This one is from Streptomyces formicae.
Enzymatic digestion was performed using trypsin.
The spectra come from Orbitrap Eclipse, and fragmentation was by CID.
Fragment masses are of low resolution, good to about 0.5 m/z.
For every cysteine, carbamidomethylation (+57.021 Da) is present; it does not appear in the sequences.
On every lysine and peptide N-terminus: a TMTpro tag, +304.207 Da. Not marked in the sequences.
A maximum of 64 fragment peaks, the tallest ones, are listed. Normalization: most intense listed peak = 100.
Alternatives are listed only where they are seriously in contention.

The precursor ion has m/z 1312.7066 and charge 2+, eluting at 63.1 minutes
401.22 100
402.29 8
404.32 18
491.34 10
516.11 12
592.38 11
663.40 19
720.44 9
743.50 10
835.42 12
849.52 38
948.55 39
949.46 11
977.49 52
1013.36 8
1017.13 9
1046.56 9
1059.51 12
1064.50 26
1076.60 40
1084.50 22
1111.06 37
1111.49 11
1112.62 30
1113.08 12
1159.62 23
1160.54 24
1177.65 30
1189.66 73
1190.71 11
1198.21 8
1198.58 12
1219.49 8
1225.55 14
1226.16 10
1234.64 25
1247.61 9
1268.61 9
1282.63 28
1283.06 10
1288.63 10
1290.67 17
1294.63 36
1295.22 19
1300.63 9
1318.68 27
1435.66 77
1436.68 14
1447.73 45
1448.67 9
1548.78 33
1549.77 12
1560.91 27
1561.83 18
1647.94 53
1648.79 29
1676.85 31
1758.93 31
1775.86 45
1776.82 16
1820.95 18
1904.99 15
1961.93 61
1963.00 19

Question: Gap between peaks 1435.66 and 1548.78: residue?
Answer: A difference of 113.12 is observed; it matches leucine or isoleucine (L/I), residue mass 113.08.

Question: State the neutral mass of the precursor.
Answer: 2623.399 Da [(m/z − 1.00728) × 2].

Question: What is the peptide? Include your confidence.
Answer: VSTAGEQSLEELQKDPER
Posterior probability: 99%

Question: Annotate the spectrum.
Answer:
  401.22 y3+
  402.29 y3+ isotope
  404.32 b1+
  491.34 b2+
  516.11 y4+
  592.38 b3+
  663.40 b4+
  720.44 b5+
  849.52 b6+
  948.55 y5+
  977.49 b7+
  1017.13 y15++
  1046.56 b8-H2O+
  1059.51 y6-NH3+
  1064.50 b8+
  1076.60 y6+
  1111.06 y17++
  1112.62 b15++
  1159.62 b9-H2O+
  1160.54 b9-NH3+
  1177.65 b9+
  1189.66 y7+
  1190.71 y7+ isotope
  1288.63 b10-H2O+
  1300.63 y8-H2O+
  1318.68 y8+
  1435.66 b11+
  1436.68 b11+ isotope
  1447.73 y9+
  1448.67 y9+ isotope
  1548.78 b12+
  1549.77 b12+ isotope
  1560.91 y10+
  1561.83 y10+ isotope
  1647.94 y11+
  1648.79 y11+ isotope
  1676.85 b13+
  1758.93 y12-NH3+
  1775.86 y12+
  1776.82 y12+ isotope
  1904.99 y13+
  1961.93 y14+
  1963.00 y14+ isotope

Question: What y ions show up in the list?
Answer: y3, y4, y5, y6, y7, y8, y9, y10, y11, y12, y13, y14, y15 and y17.

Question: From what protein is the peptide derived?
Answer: Flavin-dependent thymidylate synthase (thyX, A0A291QGQ0), residues 37 to 54.

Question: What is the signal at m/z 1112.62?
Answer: At m/z 1112.62: b15++, corresponding to the first 15 residues (VSTAGEQSLEELQKD), charge 2+.